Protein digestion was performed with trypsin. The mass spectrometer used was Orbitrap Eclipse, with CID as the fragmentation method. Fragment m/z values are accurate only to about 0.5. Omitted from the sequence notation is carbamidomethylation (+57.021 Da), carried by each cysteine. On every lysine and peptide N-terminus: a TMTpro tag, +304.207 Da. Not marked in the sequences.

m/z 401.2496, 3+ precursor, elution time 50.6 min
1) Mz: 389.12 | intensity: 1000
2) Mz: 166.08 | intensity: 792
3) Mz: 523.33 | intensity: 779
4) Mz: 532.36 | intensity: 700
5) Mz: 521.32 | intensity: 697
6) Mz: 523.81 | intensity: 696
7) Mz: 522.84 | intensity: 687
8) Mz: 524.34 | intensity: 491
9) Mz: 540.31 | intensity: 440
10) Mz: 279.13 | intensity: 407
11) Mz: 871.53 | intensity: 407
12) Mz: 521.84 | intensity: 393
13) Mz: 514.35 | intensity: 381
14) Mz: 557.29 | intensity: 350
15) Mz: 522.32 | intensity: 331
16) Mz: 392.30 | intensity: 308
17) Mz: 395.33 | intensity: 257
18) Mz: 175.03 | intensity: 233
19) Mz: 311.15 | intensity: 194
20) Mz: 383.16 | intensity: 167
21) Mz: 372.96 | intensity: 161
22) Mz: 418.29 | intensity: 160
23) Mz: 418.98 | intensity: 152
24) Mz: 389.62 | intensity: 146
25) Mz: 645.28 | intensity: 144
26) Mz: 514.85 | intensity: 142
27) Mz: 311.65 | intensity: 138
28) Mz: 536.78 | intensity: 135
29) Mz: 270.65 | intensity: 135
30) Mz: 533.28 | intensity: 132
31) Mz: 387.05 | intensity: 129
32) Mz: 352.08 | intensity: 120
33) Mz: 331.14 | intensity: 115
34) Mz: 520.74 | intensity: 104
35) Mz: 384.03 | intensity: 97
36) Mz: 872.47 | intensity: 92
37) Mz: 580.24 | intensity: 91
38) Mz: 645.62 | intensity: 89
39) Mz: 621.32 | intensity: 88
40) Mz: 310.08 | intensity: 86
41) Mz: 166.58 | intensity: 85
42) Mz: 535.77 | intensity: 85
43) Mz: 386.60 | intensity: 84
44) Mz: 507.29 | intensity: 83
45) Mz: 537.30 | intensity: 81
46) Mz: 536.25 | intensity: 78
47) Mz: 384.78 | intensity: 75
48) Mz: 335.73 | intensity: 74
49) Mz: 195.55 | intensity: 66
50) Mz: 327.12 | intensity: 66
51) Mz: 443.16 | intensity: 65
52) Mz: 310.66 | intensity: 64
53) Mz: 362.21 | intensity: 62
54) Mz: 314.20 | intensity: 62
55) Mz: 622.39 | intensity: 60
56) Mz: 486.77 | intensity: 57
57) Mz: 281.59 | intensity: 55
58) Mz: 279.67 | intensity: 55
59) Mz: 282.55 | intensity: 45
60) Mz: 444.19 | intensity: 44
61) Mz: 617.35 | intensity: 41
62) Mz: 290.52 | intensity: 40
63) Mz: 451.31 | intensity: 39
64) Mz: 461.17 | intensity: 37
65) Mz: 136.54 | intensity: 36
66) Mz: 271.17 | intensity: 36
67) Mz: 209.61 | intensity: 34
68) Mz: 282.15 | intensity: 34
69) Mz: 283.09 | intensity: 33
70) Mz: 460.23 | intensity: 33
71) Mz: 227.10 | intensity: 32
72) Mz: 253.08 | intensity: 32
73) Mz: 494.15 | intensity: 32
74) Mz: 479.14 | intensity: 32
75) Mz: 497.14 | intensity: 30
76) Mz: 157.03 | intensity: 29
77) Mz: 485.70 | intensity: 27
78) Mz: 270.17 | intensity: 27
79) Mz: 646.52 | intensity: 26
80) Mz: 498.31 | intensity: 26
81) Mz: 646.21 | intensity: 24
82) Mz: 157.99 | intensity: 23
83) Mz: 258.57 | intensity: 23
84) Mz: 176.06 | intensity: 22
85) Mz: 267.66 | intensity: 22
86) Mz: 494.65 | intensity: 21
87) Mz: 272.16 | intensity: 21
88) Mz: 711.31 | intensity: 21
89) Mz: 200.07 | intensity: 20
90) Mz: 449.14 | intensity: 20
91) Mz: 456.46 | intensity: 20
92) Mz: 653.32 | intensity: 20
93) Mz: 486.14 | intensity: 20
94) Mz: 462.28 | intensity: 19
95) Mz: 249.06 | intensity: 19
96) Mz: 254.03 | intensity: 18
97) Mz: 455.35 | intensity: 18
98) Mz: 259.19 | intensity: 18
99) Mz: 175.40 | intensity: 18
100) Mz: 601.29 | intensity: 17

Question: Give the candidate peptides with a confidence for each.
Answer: INLPERR
How sure: very strong
Alternatives: none

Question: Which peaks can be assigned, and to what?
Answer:
ion	m/z
y2++	166.08
y1	175.03
y4++	279.13
y2-NH3	314.20
y2	331.14
y5++	335.73
parent-H2O+++	395.33
b1	418.29
y3	460.23
b6++ or b2-H2O	514.35
b2	532.36
b2 iso1	533.28
y4	557.29
b3	645.28
b5	871.53
b5 iso1	872.47

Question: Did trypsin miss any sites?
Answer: 1, after R6.